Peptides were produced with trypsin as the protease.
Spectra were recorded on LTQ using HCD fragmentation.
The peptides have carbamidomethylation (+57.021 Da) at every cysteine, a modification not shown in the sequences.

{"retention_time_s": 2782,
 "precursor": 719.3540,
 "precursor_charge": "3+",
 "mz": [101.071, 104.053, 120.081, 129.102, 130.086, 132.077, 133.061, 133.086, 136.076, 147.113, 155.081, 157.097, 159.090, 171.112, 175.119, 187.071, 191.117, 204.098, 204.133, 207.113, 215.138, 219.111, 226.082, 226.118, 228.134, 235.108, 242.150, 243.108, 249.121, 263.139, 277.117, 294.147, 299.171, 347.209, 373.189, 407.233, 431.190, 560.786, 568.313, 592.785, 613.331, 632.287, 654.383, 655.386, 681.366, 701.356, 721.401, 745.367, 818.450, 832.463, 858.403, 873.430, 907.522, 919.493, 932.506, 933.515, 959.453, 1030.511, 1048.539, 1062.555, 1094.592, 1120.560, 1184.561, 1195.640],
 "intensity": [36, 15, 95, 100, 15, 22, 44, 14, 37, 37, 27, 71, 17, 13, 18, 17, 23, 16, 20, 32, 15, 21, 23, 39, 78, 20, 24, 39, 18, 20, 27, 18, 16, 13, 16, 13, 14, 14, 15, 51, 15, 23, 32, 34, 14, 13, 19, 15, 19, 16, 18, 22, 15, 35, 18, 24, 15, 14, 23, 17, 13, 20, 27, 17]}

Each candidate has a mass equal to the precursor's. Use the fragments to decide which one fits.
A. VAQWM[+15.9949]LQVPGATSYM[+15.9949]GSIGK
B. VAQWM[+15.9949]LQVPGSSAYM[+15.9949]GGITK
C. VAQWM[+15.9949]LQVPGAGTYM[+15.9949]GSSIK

Candidate A, VAQWM[+15.9949]LQVPGATSYM[+15.9949]GSIGK. Counting the matched b and y ions gives 11 for A, 8 for B and 9 for C.

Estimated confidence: high, 99%
What each peak is: y1 at 147.113, y2 at 204.133, y8 at 858.403, y9 at 959.453, y12 at 1184.561, y12++ at 592.785, b2 at 171.112, b3 at 299.171, b5 at 632.287, b6 at 745.367, b7 at 873.430, y1-H2O at 129.102, y1-NH3 at 130.086, y12-CH4SO at 1120.560, y12-CH4SO++ at 560.786, internal PGA at 226.118, immonium Q at 101.071, immonium M at 104.053, immonium Y at 136.076, immonium W at 159.090